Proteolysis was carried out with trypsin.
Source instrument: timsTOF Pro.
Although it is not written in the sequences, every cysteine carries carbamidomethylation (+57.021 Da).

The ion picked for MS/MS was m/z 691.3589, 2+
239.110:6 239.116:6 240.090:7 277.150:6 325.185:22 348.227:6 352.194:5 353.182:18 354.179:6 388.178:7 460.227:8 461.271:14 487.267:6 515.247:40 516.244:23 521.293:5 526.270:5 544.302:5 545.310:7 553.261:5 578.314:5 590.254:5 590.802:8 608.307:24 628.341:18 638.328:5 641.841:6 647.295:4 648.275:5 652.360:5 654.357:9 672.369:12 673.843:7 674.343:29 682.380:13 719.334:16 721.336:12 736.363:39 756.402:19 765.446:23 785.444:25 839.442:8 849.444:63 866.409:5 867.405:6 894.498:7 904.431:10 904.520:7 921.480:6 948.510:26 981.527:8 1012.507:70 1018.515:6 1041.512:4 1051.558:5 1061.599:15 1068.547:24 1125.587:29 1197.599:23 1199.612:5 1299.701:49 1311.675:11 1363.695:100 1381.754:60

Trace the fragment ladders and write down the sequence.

The precursor's neutral mass is 1380.703 Da, given m/z 691.3589 and charge 2+.

y ions in order from the C-terminus, measured from water plus a proton (19.018):
y 461.271: +442.253 = residues not identified by this step
y 608.307: +147.036 = M(+15.99)
y 736.363: +128.056 = Q
y 849.444: +113.081 = L/I
y 1012.507: +163.063 = Y
y 1125.587: +113.080 = L/I
The last y ion falls 256.12 short of MH+, which corresponds to tentatively Q + Q

That gives <256.12>LYLQM[+15.9949]<442.253>; these steps do not settle the rest. Each L may be isoleucine.

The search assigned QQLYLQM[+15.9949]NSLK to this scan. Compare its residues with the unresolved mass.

QQ accounts for the 256.12 gap (calc. 256.117).
NSLK accounts for the 442.253 gap (calc. 442.254).
The whole peptide comes to 1380.707 Da, against 1380.703 measured.

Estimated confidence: 99%
Ion assignments: b2-H2O = 239.116 | b3-H2O = 352.194 | b3-NH3 = 353.182 | y4 = 461.271 | b4-NH3 = 516.244 | y5-CH4SO = 544.302 | y5 = 608.307 | b5-H2O = 628.341 | y6-CH4SO = 672.369 | y6-NH3 = 719.334 | y6 = 736.363 | b6-H2O = 756.402 | y7-CH4SO = 785.444 | y7 = 849.444 | b7-NH3 = 904.431 | y8-CH4SO = 948.510 | y8 = 1012.507 | y9-CH4SO = 1061.599 | y9 = 1125.587